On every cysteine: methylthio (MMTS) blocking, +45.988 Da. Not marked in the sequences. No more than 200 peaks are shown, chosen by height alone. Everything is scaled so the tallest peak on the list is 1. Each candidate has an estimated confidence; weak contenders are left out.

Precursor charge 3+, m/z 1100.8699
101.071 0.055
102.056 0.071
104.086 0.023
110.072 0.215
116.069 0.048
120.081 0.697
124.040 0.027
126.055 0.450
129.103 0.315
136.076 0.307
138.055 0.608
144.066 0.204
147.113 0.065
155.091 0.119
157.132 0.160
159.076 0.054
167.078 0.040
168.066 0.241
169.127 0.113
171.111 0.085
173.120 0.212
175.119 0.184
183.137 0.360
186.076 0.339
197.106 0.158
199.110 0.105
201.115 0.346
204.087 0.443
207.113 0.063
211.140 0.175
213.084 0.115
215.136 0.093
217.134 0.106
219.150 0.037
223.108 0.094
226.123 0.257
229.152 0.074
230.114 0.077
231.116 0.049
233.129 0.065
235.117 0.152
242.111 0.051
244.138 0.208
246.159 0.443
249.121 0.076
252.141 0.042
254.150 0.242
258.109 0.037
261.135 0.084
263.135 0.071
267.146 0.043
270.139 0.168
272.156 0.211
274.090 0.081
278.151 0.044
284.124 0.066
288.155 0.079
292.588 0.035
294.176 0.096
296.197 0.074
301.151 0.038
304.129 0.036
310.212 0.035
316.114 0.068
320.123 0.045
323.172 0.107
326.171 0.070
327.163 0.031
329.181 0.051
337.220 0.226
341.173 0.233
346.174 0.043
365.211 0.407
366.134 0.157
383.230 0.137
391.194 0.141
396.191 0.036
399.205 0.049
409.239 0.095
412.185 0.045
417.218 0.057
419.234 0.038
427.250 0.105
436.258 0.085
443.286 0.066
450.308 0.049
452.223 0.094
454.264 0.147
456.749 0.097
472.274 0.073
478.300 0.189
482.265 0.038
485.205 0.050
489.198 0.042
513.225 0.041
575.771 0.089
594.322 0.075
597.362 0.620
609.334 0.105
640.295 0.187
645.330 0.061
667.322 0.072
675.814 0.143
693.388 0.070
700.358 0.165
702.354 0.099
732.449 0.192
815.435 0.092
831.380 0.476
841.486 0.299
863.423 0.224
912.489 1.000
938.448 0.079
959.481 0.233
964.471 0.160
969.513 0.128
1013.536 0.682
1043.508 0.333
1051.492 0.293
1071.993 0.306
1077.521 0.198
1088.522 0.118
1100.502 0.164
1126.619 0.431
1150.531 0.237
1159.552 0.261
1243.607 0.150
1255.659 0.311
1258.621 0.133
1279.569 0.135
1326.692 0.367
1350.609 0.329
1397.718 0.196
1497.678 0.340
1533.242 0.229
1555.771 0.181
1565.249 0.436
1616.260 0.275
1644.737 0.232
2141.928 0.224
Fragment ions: 175.119 y1 +R, 246.159 y2 +A, 702.354 y6, 815.435 y7 +I, 912.489 y8 +P, 456.749 y8(2+), 1013.536 y9 +T, 1126.619 y10 +I, 1255.659 y11 +E, 1326.692 y12 +A, 1397.718 y13 +A, 301.151 b5(2+), 700.358 b6 +V, 863.423 b7 +Y, 964.471 b8 +T, 1150.531 b10 +AD, 575.771 b10(2+), 1279.569 b11 +E, 640.295 b11(2+), 1350.609 b12 +A, 675.814 b12(2+), 1497.678 b13 +F, 1644.737 b14 +F, 1243.607 b23(2+), 230.114 int GTA, 316.114 int ADE, 396.191 int FFT, 102.056 immonium E, 120.081 immonium F, 136.076 immonium Y
Assignment: ISRDEVYTADEAFFTGTAAEITPINNIDAR
Probability correct: 99%
Other contenders: nothing close
Modifications: none; Chemical formula: C144H222N38O51; Explained intensity: 32%; Bond coverage: 19 of 29; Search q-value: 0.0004; Protein match: Branched-chain-amino-acid aminotransferase (ilvE, Q0PBN6); Order taken from the database: I1-E5, A9-D10, T15-T17, N25-D28

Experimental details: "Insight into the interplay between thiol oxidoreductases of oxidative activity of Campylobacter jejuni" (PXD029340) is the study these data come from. The sample was prepared from Campylobacter jejuni subsp. jejuni 81116. Sample conditions: strain: 81116; genome: CP000814; material: cells; extract: periplasmic proteins (osmotic shock, TCA precipitation); medium: BHI with 5% fetal bovine serum; time: 16-18 h; setting: microaerobic, 37 °C. Digest: trypsin. Source instrument: Q Exactive.